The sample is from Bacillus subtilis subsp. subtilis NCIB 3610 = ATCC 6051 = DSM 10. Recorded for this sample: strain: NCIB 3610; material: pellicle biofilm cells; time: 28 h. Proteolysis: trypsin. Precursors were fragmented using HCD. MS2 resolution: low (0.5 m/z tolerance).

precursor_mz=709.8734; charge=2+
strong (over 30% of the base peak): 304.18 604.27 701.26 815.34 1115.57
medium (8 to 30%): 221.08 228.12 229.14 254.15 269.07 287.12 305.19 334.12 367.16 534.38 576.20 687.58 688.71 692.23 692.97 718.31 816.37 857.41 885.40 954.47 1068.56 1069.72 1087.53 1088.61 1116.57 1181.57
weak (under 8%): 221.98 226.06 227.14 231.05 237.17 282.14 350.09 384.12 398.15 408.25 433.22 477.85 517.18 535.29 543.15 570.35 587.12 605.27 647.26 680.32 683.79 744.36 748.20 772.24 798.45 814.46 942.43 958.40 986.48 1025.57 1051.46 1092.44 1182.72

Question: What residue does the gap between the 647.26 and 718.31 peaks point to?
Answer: With a residue mass of 71.04, alanine (A) matches the gap of 71.05.

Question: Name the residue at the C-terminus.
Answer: Arginine, R.

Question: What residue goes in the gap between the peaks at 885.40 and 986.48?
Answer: gap=101.08; residue=threonine (T); residue mass=101.05

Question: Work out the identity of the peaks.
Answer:
304.18 y2
433.22 y3
647.26 y5
718.31 y6
815.34 y7
408.25 y7^2
543.15 y9^2
221.08 b2
334.12 b3
604.27 b5
772.24 b7
885.40 b8
986.48 b9
1115.57 b10
287.12 y2-NH3
517.18 y4-NH3
954.47 y8-NH3
1068.56 y9-NH3
1181.57 y10-NH3
587.12 b5-NH3
576.20 a5
744.36 a7
857.41 a8
1087.53 a10
534.38 y9-H2O^2 or y4
605.27 b5 13C
816.37 y7 13C
1069.72 y9-NH3 13C
1116.57 b10 13C
1182.72 y10-NH3 13C

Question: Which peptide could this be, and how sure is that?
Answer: GYLNRPALTEER, probability 99%

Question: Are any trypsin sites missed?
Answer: Count: 0.

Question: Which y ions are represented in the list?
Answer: y2, y3, y5, y6, y7 and y9.

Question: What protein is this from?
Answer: Plipastatin synthase subunit A (ppsA, P39845), residues 813 to 824; the same sequence is also encoded elsewhere (other genes: 2).